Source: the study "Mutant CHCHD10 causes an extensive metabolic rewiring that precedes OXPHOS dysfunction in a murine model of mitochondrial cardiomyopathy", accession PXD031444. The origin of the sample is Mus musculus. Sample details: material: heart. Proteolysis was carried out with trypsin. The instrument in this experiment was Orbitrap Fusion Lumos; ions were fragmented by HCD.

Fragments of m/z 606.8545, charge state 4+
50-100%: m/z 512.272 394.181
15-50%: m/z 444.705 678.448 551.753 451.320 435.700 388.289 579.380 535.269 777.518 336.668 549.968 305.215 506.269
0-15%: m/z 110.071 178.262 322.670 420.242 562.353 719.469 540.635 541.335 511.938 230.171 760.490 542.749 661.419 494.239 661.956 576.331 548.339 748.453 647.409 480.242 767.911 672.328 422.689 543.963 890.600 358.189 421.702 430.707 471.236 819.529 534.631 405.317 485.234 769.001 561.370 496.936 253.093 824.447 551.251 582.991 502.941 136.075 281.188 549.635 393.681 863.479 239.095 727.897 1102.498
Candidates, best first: {"[+304.2071]-DDHDTVDK[+304.2071]IVVQK[+304.2071]": "very strong"}
PTMs: a TMTpro tag on the N-terminus, a TMTpro tag on K8 and a TMTpro tag on K13; Calculated monoisotopic mass: 2423.3842 Da; Error: +1.9 ppm; Share of listed intensity explained: 76%; Bond coverage: 12 of 12; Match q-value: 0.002; Precursor neutral mass: 2423.389 Da; Specificity: one end was not made by the enzyme; Order not fixed by the main ion series: none
Fragment annotation:
110.071,imm(H)
253.093,internal DH
305.215,intact tag
336.668,b3(2+)
394.181,b4(2+)
420.242,b1
435.700,b5-H2O(2+)
444.705,b5(2+)
451.320,y1
485.234,b6-H2O(2+)
494.239,b6(2+)
512.272,b8(3+)
535.269,b2
542.749,b7-H2O(2+)
548.339,internal DK[+304.2071]
549.968,b9(3+)
551.753,b7(2+)
561.370,y2-H2O
562.353,y2-NH3
579.380,y2
582.991,b10(3+)
647.409,internal VDK[+304.2071]
661.419,y3-NH3
661.956,y6(2+)
672.328,b3
678.448,y3
719.469,y7(2+)
748.453,internal TVDK[+304.2071]
760.490,y4-NH3
767.911,b8(2+)
769.001,y8(2+)
777.518,y4
819.529,y9(2+)
824.447,b9(2+)
890.600,y5
1102.498,b7